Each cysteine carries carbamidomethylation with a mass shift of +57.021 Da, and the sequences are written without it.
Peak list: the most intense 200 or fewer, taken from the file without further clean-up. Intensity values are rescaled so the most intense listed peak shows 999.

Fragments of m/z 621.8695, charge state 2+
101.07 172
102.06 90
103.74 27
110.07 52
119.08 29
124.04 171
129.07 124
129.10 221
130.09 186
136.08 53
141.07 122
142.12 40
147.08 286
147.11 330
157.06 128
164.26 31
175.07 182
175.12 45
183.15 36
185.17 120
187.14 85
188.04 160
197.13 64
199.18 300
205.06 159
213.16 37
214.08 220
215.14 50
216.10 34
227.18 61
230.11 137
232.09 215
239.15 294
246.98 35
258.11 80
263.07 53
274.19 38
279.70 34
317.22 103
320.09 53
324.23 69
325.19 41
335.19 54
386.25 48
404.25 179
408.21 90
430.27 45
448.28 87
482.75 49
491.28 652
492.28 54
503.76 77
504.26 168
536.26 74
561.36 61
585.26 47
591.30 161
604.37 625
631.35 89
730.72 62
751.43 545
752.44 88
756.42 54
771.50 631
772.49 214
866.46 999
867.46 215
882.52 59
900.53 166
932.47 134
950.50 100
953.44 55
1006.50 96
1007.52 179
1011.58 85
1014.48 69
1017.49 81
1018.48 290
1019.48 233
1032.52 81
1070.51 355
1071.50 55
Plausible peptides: {"LTQEPILISTK": 0.99}
Chemical formula: C56H99N13O18 | Theoretical neutral mass: 1241.7231 Da | Precursor mass error: +1.1 ppm | Intensity explained: 20% | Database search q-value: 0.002 | Observed mass: 1241.724 Da | Order taken from the database: L1-T2, P5-I6, S9-T10
Fragment annotation: 101.07 (imm Q), 102.06 (imm E), 129.10 (y1-H2O), 130.09 (y1-NH3), 147.11 (y1), 187.14 (a2), 197.13 (b2-H2O), 215.14 (b2), 325.19 (b3-H2O), 335.19 (y3), 386.25 (y7^2+), 430.27 (y4-H2O), 448.28 (y4), 561.36 (y5), 771.50 (y7), 882.52 (y8-H2O), 900.53 (y8), 1011.58 (y9-NH3)
Probably co-isolated: SSGM[+15.9949]DFLSSGIK [z=2] - 175.07 (b2), 232.09 (b3), 317.22 (y3), 404.25 (y4), 491.28 (y5), 604.37 (y6), 751.43 (y7), 866.46 (y8), 1070.51 (y10)

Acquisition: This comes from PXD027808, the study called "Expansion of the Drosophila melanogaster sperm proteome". Taxon: Drosophila melanogaster. The sample: strain: w1118; material: sperm from seminal vesicles; time: 7 days old; medium: cornmeal medium. The proteins underwent trypsin digestion. Recorded on Q Exactive.